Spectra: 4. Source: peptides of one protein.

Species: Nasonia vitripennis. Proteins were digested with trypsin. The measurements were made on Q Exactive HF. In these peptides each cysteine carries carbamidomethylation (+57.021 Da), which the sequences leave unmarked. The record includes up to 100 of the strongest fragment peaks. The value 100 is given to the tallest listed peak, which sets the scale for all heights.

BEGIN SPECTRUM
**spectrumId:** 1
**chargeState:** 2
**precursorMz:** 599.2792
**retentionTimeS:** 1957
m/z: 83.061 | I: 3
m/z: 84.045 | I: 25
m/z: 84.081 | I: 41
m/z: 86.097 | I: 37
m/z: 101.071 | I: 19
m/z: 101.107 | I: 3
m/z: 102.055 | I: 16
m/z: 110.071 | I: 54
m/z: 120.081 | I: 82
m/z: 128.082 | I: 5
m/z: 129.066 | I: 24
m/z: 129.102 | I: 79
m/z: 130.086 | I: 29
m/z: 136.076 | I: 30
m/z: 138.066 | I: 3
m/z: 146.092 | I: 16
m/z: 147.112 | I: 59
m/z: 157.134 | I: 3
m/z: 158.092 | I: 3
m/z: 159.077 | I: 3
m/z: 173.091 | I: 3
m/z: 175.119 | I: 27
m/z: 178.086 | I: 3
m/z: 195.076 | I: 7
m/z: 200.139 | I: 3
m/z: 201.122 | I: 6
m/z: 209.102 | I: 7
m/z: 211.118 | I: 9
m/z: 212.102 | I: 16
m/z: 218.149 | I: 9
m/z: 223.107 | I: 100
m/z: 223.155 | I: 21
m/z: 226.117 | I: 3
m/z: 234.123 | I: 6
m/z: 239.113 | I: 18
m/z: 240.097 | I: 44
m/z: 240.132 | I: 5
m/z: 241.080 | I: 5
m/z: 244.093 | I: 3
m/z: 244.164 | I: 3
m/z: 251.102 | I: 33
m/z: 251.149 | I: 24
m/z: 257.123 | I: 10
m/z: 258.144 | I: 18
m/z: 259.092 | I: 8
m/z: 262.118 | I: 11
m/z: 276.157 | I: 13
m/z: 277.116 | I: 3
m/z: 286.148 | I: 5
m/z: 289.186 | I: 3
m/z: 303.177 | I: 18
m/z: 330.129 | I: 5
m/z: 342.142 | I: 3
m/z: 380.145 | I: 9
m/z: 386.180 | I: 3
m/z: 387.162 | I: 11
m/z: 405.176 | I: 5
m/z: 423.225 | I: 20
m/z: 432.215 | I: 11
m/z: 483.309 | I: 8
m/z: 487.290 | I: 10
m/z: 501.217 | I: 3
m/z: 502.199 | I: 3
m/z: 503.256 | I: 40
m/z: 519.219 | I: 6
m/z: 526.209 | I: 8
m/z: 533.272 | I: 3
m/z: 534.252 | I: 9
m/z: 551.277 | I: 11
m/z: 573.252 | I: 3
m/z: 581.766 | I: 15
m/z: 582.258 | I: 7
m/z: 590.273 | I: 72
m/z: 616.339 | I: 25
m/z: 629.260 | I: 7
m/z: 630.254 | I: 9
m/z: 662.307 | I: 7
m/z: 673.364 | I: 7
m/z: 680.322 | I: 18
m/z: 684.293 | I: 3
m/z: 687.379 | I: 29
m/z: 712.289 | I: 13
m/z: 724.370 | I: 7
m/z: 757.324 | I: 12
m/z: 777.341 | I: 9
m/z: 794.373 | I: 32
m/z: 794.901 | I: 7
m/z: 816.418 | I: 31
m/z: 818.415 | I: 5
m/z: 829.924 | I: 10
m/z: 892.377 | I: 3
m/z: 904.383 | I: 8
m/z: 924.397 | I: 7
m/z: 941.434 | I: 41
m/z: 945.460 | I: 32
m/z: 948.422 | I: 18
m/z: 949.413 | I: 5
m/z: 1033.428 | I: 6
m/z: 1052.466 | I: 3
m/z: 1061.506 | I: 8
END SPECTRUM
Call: QQFNEQFEK [0.99]
Interpreted peaks: 84.045 imm(E-H2O) | 84.081 imm(K-NH3) | 101.071 a1 | 101.107 imm(K) | 102.055 imm(E) | 120.081 imm(F) | 129.102 y1-H2O | 130.086 y1-NH3 | 147.112 y1 | 239.113 b2-H2O | 240.097 b2-NH3 | 257.123 b2 | 258.144 y2-H2O | 276.157 y2 | 386.180 b3-H2O | 387.162 b3-NH3 | 405.176 EQF internal | 423.225 y3 | 501.217 b4-NH3 | 519.219 QFNE internal | 533.272 y4-H2O | 534.252 y4-NH3 | 551.277 y4 | 590.273 prec-H2O++ | 629.260 b5-H2O | 630.254 b5-NH3 | 662.307 y5-H2O | 680.322 y5 | 757.324 b6-H2O | 777.341 y6-NH3 | 794.373 y6 | 904.383 b7-H2O | 924.397 y7-NH3 | 941.434 y7 | 1033.428 b8-H2O | 1052.466 y8-NH3
Probable second peptide in the scan: HLCDWPTAAK (2+, m/z 599.79): 218.149 y2 | 251.149 b2 | 289.186 y3 | 487.290 y5 | 526.209 b4 | 673.364 y6 | 712.289 b5 | 948.422 y8 | 1061.506 y9

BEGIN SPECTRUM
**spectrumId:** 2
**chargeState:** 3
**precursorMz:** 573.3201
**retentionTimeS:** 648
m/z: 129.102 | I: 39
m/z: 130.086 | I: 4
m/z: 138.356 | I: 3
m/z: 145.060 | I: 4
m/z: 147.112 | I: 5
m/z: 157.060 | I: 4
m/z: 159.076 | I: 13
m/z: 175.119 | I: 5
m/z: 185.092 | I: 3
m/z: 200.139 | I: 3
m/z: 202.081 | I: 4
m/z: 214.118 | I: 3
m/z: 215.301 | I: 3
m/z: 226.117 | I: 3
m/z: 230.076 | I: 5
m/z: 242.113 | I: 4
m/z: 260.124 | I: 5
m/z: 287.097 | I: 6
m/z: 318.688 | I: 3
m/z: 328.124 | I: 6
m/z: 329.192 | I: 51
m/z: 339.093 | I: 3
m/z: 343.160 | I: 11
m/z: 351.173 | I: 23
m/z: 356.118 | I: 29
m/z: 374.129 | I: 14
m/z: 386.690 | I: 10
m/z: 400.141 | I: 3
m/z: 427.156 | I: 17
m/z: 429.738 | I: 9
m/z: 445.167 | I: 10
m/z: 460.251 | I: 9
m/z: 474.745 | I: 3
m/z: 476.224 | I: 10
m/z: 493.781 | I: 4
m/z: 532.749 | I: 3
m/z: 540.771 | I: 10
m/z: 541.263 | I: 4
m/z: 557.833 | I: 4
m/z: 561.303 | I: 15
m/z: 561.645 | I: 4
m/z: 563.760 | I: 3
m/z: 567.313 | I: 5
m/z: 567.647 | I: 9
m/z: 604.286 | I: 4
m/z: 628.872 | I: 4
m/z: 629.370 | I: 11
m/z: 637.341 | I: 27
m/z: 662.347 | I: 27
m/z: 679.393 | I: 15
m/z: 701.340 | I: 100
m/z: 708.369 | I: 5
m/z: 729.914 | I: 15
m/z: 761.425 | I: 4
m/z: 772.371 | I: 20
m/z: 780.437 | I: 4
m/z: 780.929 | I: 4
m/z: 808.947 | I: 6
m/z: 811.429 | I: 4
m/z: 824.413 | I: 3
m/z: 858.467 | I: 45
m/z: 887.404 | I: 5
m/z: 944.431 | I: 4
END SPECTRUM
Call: TGTTTAAKKPVTTSTPR [0.99]
Interpreted peaks: 159.076 b2 | 175.119 y1 | 242.113 b3-H2O | 260.124 b3 | 343.160 b4-H2O | 429.738 y8++ | 460.251 y4 | 493.781 y9++ | 557.833 y10++ | 561.303 y5 | 567.313 prec-H2O+++ | 567.647 prec-NH3+++ | 604.286 b7 | 628.872 y12++ | 662.347 y6 | 679.393 y13++ | 729.914 y14++ | 761.425 y7 | 780.437 y15++ | 808.947 y16++ | 858.467 y8
Probable second peptide in the scan: SGGGDAPQM[Oxidation]PGR (2+, m/z 573.25): 145.060 b2 | 202.081 b3 | 329.192 y3 | 374.129 b5 | 445.167 b6 | 476.224 y4 | 701.340 y6 | 772.371 y7 | 887.404 y8

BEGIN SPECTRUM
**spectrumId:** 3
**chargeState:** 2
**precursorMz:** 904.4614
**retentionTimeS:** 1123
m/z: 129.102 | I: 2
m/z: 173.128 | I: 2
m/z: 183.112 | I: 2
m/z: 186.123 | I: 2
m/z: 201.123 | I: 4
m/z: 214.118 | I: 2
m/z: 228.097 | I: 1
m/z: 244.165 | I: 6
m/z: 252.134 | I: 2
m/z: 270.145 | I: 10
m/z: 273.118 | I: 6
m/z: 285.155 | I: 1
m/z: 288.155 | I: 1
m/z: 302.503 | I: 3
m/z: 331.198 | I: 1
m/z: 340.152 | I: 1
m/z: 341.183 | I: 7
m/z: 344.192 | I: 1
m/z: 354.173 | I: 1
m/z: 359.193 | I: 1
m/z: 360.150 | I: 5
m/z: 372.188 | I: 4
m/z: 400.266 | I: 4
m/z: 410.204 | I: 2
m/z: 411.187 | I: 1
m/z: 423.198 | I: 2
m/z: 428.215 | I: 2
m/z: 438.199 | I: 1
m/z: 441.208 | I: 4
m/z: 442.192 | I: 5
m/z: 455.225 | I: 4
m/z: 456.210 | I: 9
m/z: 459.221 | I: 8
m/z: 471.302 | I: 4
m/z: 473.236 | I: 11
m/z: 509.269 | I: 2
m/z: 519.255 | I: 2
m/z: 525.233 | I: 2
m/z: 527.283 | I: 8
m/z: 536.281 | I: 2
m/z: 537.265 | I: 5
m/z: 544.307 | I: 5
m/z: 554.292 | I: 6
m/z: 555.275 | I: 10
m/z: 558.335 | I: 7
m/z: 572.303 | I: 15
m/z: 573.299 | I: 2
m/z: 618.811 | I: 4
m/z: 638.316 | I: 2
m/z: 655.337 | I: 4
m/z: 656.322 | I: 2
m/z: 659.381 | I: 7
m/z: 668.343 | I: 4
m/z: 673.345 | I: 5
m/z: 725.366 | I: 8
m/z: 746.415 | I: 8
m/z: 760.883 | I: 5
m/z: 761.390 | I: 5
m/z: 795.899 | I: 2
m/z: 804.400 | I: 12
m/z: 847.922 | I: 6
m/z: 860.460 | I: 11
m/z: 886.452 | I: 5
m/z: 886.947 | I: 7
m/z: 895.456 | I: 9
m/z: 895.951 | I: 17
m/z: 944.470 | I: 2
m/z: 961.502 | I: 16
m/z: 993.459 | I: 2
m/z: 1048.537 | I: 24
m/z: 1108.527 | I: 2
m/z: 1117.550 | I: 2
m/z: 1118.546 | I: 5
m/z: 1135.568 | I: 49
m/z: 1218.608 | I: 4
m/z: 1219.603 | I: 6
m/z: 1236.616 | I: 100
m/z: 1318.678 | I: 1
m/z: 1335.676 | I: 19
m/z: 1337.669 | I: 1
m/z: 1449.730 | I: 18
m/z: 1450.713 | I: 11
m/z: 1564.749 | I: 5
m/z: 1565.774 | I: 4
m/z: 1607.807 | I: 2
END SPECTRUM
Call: LSSANVTSSTNSTSARPK [0.99]
Interpreted peaks: 129.102 y1-H2O | 173.128 a2 | 183.112 b2-H2O | 186.123 NV-CO internal | 201.123 b2 | 214.118 NV internal | 244.165 y2 | 270.145 b3-H2O | 273.118 SAN internal | 285.155 ANV internal | 288.155 b3 | 331.198 a4 | 341.183 b4-H2O | 359.193 b4 | 360.150 SSAN internal | 372.188 SANV internal | 400.266 y3 | 455.225 b5-H2O | 456.210 b5-NH3 | 471.302 y4 | 473.236 b5 | 544.307 a6 | 554.292 b6-H2O | 555.275 b6-NH3 | 558.335 y5 | 572.303 b6 | 618.811 y12++ | 655.337 b7-H2O | 656.322 b7-NH3 | 659.381 y6 | 668.343 y13++ | 673.345 b7 | 725.366 y14++ | 746.415 y7 | 760.883 y15++ | 761.390 y15++ iso1 | 804.400 y16++ | 847.922 y17++ | 860.460 y8 | 895.456 prec-H2O++ | 895.951 prec-NH3++ | 944.470 y9-NH3 | 961.502 y9 | 1048.537 y10 | 1117.550 y11-H2O | 1118.546 y11-NH3 | 1135.568 y11 | 1218.608 y12-H2O | 1236.616 y12 | 1335.676 y13 | 1449.730 y14 | 1564.749 b16 | 1607.807 y16

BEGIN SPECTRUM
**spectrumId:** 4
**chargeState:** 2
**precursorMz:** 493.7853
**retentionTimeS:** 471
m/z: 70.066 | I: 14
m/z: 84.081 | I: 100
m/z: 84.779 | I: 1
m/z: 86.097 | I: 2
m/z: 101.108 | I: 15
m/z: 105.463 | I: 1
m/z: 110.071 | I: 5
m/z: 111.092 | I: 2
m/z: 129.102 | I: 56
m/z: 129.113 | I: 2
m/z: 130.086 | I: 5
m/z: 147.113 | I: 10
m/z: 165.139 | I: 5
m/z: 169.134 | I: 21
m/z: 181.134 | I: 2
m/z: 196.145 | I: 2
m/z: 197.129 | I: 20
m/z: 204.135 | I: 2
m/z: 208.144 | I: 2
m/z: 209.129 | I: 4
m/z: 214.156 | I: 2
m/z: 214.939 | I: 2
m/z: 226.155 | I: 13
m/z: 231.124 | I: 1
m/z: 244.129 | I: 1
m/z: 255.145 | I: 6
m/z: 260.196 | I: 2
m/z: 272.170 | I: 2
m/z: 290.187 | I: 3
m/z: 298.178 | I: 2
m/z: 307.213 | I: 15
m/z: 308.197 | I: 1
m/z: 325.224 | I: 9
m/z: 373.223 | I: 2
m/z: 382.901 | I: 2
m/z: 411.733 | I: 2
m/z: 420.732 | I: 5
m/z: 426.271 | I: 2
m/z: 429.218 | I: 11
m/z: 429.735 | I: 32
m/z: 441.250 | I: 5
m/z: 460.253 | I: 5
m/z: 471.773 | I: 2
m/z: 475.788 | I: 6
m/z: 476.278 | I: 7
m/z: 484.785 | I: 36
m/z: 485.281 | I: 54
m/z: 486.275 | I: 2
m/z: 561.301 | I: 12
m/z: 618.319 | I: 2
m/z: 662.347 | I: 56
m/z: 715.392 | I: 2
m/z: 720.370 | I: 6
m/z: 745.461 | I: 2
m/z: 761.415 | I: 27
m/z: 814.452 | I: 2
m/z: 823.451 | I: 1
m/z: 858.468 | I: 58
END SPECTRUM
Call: KPVTTSTPR [0.99]
Interpreted peaks: 70.066 imm(P) | 84.081 imm(K-NH3) | 101.108 a1 | 129.113 imm(R) | 169.134 PV-CO internal | 197.129 PV internal | 208.144 b2-H2O | 209.129 b2-NH3 | 226.155 b2 | 255.145 y2-NH3 | 272.170 y2 | 298.178 PVT internal | 307.213 b3-H2O | 308.197 b3-NH3 | 325.224 b3 | 373.223 y3 | 420.732 y8-H2O++ | 426.271 b4 | 429.735 y8++ | 460.253 y4 | 484.785 prec-H2O++ | 561.301 y5 | 662.347 y6 | 715.392 b7 | 761.415 y7 | 858.468 y8

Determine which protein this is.
PPM-type phosphatase domain-containing protein (A0A7M7G8C3).